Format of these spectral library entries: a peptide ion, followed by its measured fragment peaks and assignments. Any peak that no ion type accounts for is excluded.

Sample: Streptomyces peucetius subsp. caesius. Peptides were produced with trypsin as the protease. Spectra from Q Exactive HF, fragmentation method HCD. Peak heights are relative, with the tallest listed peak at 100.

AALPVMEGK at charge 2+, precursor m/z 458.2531
[660.34,25.9] y6
[563.29,7.0] y5
[514.23,1.7] int(PVMEG)
[464.22,19.1] y4
[333.18,6.6] y3
[330.67,23.1] y6++
[328.17,4.3] int(PVM)
[315.17,4.8] y3-H2O
[261.09,3.0] int(ME)
[256.16,4.7] b3
[211.14,6.9] int(LP)
[204.13,15.3] y2
[197.13,13.0] int(PV)
[186.12,3.4] y2-H2O
[185.13,2.2] int(AL)
[183.15,4.2] int(LP-CO)
[169.13,11.5] int(PV-CO)
[157.13,3.9] int(AL-CO)
[147.11,5.1] y1
[143.08,16.6] b2
[130.09,3.0] y1-NH3
[129.10,10.9] y1-H2O
[115.09,11.5] a2
[104.05,1.7] immonium M
[102.06,1.6] immonium E
[86.10,100.0] immonium L/I
[84.08,8.3] immonium K-NH3
[72.08,12.6] immonium V
[70.07,21.5] immonium P
Assignment confidence: 0.99

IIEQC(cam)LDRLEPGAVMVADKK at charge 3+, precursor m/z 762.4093
[1270.65,25.6] b10
[1030.02,36.1] y18++
[1028.51,15.4] b8
[1015.57,40.2] y10
[901.46,12.0] y16++
[790.43,13.3] y7
[756.41,13.5] precursor-H2O+++
[691.37,16.6] y6
[560.34,14.2] y5
[508.28,11.7] y10++
[461.27,14.8] y4
[390.24,11.5] y3
[325.19,17.4] int(PGAV)
[275.21,43.2] y2
[228.13,10.1] int(GAV)
[227.18,43.9] b2
[226.12,46.1] int(PGA)
[199.18,100.0] a2
Assignment confidence: 0.99

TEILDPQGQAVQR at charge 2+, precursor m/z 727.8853
[1224.68,4.1] y11
[1111.58,9.2] y10
[998.50,18.9] y9
[883.47,100.0] y8
[866.45,3.3] y8-NH3
[786.42,4.7] y7
[769.39,2.6] y7-NH3
[658.35,10.2] y6
[601.34,2.3] y5
[572.30,2.4] b5
[473.28,4.1] y4
[442.24,15.8] y8++
[433.73,2.1] y8-NH3++
[402.25,3.0] y3
[344.18,23.6] b3
[342.20,8.6] int(ILD)
[326.17,2.9] b3-H2O
[303.18,4.8] y2
[231.10,77.5] b2
[227.17,4.7] int(IL)
[226.12,3.7] int(PQ)
[213.09,2.5] b2-H2O
[203.10,21.4] a2
[199.18,6.0] int(IL-CO)
[175.12,9.4] y1
Assignment confidence: 0.99

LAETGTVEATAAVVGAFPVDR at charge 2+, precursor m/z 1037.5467
[1760.92,6.0] y18
[1659.87,18.1] y17
[1501.80,34.6] y15
[1402.73,100.0] y14
[1273.69,62.5] y13
[1255.67,5.7] y13-H2O
[1202.65,70.5] y12
[1101.61,48.3] y11
[1030.57,54.4] y10
[959.53,34.0] y9
[955.48,5.2] b10-H2O
[860.46,72.3] y8
[783.39,11.1] b8-H2O
[761.39,61.5] y7
[704.37,8.8] y6
[672.35,6.8] b7
[654.35,21.9] b7-H2O
[633.34,33.5] y5
[573.29,6.0] b6
[555.28,19.4] b6-H2O
[486.27,67.2] y4
[469.24,11.3] y4-NH3
[415.22,6.5] b4
[314.17,10.7] b3
[302.14,5.4] int(AET)
[300.15,6.8] int(VEA)
[290.15,5.0] y2
[284.12,6.5] int(AET-H2O)
[229.12,5.3] int(VE)
[201.09,9.6] int(AE)
[185.13,22.1] b2
[175.12,61.9] y1
[157.13,18.9] a2
Assignment confidence: 0.99

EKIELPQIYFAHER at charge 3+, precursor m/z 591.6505
[1160.58,29.5] y9
[1063.53,15.5] y8
[1046.50,8.7] y8-NH3
[935.47,57.0] y7
[838.47,17.0] b7
[822.39,100.0] y6
[820.45,11.8] b7-H2O
[659.33,85.1] y5
[613.35,9.7] b5
[595.35,29.4] b5-H2O
[580.79,26.2] y9++
[523.76,8.2] y8-NH3++
[512.26,50.3] y4
[482.26,11.4] b4-H2O
[441.22,24.7] y3
[371.23,21.2] b3
[353.22,20.9] b3-H2O
[339.20,29.1] int(LPQ)
[304.16,16.6] y2
[258.14,14.4] b2
[243.13,35.9] int(IE)
[240.13,58.0] b2-H2O
[226.12,77.2] int(PQ)
[215.14,26.3] int(IE-CO)
[211.14,9.1] int(LP)
[198.12,10.9] int(PQ-CO)
[183.15,17.1] int(LP-CO)
[175.12,57.9] y1
[136.08,78.7] immonium Y
Assignment confidence: 0.99

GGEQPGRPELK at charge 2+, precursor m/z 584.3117
[908.43,11.2] b9
[796.47,100.0] y7
[779.44,10.4] y7-NH3
[778.46,5.1] y7-H2O
[682.32,8.1] b7
[575.30,5.9] precursor-H2O++
[486.29,8.9] y4
[453.76,11.2] y8-H2O++
[398.74,11.2] y7++
[260.20,20.8] y2
[244.09,29.4] b3
[147.11,21.6] y1
[130.09,20.0] y1-NH3
[129.10,33.7] y1-H2O
[115.05,26.2] b2
[112.09,9.6] immonium R-NH3
[102.06,29.4] immonium E
[101.07,30.9] immonium Q
[87.06,6.0] a2
[86.10,9.6] immonium L/I
[84.08,25.5] immonium K-NH3
[84.05,18.5] immonium E-H2O
Assignment confidence: 0.99